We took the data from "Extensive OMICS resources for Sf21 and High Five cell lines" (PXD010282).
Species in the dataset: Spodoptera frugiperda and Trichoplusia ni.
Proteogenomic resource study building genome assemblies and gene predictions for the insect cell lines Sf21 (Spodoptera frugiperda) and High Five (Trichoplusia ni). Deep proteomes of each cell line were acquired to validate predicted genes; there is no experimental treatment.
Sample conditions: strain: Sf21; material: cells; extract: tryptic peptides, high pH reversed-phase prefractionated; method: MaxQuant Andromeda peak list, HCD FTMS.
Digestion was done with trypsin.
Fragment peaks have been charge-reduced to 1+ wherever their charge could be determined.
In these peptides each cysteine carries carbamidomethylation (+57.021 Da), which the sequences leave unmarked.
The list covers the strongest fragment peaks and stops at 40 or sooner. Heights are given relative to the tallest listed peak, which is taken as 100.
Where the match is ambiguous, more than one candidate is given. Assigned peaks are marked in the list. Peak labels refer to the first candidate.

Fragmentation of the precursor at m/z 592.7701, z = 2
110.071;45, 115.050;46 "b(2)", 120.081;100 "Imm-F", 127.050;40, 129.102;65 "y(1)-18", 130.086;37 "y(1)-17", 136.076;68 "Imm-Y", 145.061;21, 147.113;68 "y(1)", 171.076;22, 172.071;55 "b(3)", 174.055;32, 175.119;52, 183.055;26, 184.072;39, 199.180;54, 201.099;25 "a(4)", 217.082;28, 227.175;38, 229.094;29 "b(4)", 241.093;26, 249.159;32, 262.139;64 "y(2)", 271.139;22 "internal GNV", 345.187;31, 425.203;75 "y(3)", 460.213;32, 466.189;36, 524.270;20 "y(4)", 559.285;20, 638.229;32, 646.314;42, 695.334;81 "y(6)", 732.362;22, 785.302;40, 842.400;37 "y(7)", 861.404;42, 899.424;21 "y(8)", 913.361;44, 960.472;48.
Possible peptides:
1) GGGGGGFGNVYDK 99%
Modifications: none
Elemental formula: C51H73N15O18
Calculated monoisotopic mass: 1183.5258 Da
Precursor error: -0.1 ppm
Share of listed intensity explained: 49%
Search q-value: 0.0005
Observed mass: 1183.526 Da